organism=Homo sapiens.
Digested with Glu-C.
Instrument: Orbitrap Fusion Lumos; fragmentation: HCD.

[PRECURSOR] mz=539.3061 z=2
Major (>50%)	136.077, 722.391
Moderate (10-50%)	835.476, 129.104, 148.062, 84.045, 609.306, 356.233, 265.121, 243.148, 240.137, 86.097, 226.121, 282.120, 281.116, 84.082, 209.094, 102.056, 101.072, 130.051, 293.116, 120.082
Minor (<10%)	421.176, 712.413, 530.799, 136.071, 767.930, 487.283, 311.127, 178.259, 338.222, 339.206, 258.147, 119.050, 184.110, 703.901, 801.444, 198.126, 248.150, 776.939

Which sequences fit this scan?
NKILASFRE
Chance of being right: 0.98

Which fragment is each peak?
722.39 (y6), 835.48 (y7), 148.06 (y1), 84.05 (Imm-E-H2O), 609.31 (y5), 356.23 (b3), 243.15 (b2), 86.10 (Imm-L/I), 226.12 (b2-NH3), 84.08 (Imm-K-NH3), 102.06 (Imm-E), 130.05 (y1-H2O), 120.08 (Imm-F), 530.80 (prec-NH3(2+)), 338.22 (b3-H2O), 339.21 (b3-NH3)

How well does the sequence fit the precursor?
Against the calculated m/z of 539.3062, the error is -0.2 ppm.

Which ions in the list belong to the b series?
b2 and b3.